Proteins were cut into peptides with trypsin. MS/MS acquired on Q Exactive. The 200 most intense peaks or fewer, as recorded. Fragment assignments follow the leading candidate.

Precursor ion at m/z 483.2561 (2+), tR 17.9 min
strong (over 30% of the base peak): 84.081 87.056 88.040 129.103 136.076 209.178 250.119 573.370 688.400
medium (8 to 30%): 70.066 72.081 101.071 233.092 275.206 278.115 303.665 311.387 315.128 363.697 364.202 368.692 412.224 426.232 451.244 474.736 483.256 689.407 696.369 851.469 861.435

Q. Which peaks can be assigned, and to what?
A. 72.081 is imm(V), 84.081 is imm(K-NH3), 87.056 is a1, 88.040 is imm(D), 101.071 is imm(Q), 129.103 is y1-H2O, 136.076 is imm(Y), 250.119 is a2, 275.206 is y2, 278.115 is b2, 315.128 is internal-DAQ, 426.232 is y7²⁺, 474.736 is p-NH3²⁺, 483.256 is p²⁺, 573.370 is y5, 688.400 is y6, 689.407 is y6 iso1, 851.469 is y7

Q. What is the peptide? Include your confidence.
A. NYDAQVKK (very strong, 98%)